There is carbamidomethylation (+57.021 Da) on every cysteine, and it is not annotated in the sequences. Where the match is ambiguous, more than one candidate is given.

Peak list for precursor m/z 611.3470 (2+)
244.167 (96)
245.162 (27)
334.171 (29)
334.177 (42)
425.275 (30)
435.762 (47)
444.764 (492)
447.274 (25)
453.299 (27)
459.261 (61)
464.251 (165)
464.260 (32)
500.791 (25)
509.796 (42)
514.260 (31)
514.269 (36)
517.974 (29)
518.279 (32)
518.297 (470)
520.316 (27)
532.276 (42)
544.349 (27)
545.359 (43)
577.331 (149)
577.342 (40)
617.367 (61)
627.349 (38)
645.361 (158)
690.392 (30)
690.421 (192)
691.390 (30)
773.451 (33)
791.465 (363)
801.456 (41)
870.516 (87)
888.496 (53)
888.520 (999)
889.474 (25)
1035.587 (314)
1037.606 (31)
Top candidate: SVFPTLIGYPK
Confidence: confident
Modifications: none; Formula: C60H92N12O15; Monoisotopic mass: 1220.6805 Da; Error: -0.9 ppm; Explained intensity: 86%; Bonds covered: 7 of 10; Protein match: Actin, cytoplasmic 2 (NEF87_003313, A0ABY6HUK8); Position in protein: 30-40; Protein's organism: Candidatus Lokiarchaeum; Neutral mass: 1220.679 Da
Ions assigned:
244.167 (96) = y2
245.162 (27) = ?
334.171 (29) = ?
334.177 (42) = b3
425.275 (30) = internal PTLI
435.762 (47) = y8-H2O 2+
444.764 (492) = y8 2+
447.274 (25) = ?
453.299 (27) = ?
459.261 (61) = internal FPTL
464.251 (165) = y4
464.260 (32) = ?
500.791 (25) = ?
509.796 (42) = ?
514.260 (31) = ?
514.269 (36) = b5-H2O
517.974 (29) = ?
518.279 (32) = ?
518.297 (470) = y9 2+
520.316 (27) = ?
532.276 (42) = b5
544.349 (27) = ?
545.359 (43) = ?
577.331 (149) = y5
577.342 (40) = ?
617.367 (61) = a6
627.349 (38) = b6-H2O
645.361 (158) = b6
690.392 (30) = ?
690.421 (192) = y6
691.390 (30) = ?
773.451 (33) = y7-H2O
791.465 (363) = y7
801.456 (41) = ?
870.516 (87) = y8-H2O
888.496 (53) = ?
888.520 (999) = y8
889.474 (25) = ?
1035.587 (314) = y9
1037.606 (31) = ?

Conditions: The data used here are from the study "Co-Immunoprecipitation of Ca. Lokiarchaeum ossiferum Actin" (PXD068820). The sample was prepared from Candidatus Lokiarchaeum ossiferum. Sample conditions: material: formaldehyde-crosslinked cell lysate; treatment: anti-Lokiactin antibody pull-down; extract: immunoprecipitation, on-bead digest. Protein digestion was performed with trypsin. Instrument | timsTOF HT.